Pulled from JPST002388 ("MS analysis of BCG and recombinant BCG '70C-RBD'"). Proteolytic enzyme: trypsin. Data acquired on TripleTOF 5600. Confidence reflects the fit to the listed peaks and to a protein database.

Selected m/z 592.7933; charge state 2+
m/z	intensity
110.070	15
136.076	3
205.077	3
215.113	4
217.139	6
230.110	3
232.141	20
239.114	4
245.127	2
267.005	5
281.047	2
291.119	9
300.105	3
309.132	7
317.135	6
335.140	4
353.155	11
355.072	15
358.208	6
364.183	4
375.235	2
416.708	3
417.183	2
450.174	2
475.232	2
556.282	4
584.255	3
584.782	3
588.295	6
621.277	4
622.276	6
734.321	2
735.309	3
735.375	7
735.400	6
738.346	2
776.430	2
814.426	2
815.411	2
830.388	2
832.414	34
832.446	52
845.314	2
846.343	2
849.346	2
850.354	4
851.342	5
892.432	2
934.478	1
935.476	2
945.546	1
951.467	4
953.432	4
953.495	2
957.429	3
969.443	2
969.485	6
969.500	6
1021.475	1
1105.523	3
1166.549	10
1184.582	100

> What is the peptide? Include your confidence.
NTHPFLQDGR 99%

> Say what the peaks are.
mz,ion
110.070,Imm-H
215.113,y2-NH3
232.141,y2
335.140,b3-H2O
353.155,b3
358.208,internal PFL
416.708,y7++
475.232,y4
584.255,precursor-NH3++
588.295,y5
735.375,y6
814.426,y7-H2O
815.411,y7-NH3
832.446,y7
951.467,y8-H2O
953.432,b8
969.485,y8
1184.582,precursor